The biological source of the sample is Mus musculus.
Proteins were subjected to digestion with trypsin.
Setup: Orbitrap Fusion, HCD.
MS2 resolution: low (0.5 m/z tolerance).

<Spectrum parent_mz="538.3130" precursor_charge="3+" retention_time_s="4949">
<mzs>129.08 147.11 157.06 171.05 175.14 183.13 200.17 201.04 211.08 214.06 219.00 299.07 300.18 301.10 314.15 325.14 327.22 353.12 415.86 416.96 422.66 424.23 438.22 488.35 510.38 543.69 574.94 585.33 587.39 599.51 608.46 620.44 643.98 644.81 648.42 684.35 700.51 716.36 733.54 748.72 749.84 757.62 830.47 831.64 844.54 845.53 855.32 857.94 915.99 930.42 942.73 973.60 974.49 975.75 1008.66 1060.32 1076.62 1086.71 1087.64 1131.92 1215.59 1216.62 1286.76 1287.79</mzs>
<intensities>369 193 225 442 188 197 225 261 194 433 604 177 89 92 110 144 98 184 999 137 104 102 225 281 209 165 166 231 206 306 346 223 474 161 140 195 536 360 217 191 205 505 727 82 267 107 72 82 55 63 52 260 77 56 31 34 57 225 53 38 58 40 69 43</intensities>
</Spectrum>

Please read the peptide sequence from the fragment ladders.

Precursor record: m/z 538.3130 | charge 3+ | neutral mass 1611.917 Da.

Series: y; read from: C-terminus; start: water plus a proton (19.018):
y1 175.14: +156.12 = R
y(n) 488.35: +313.21 = a stretch that the mass alone does not identify
y(n) 587.39: +99.04 = V
y(n) 716.36: +128.97 = E
y(n) 844.54: +128.18 = K/Q
y(n) 973.60: +129.06 = E
y(n) 1086.71: +113.11 = L/I
y(n) 1215.59: +128.88 = E
y(n) 1286.76: +71.17 = A
The whole peptide (MH+) lies 326.16 above the last y ion, matching possibly Y + Y

b ions read from the N-terminal end; the starting point is a proton (1.007):
b2 214.06: +213.05 = maybe G + R, or N + V; order not shown
b3 327.22: +113.16 = L/I

Sequence with mass gaps: (213.05 Da)LAELE(K/Q)EV(313.21 Da)R. Read L as L or I.

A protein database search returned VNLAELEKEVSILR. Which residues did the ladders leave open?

213.05 = VN (calculated 213.111)
313.21 = SIL (calculated 313.200)
Its calculated mass is 1611.920 Da, and the precursor gives 1611.917.

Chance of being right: 99%
Annotated peaks: 700.51 = y12++ | 757.62 = y13++ | 643.98 = y11++ | 214.06 = b2+ | 716.36 = y6+ | 608.46 = y10++ | 599.51 = y10-H2O++ | 488.35 = y4+ | 844.54 = y7+ | 973.60 = y8+ | 157.06 = y1-H2O+ | 1086.71 = y9+ | 587.39 = y5+ | 175.14 = y1+ | 543.69 = y9++ | 845.53 = y7+ iso1 | 422.66 = y7++ | 327.22 = b3+ | 974.49 = y8+ iso1 | 1286.76 = y11+ | 1215.59 = y10+ | 1087.64 = y9+ iso1 | 1287.79 = y11+ iso1 | 1216.62 = y10+ iso1 | 1008.66 = b9-H2O+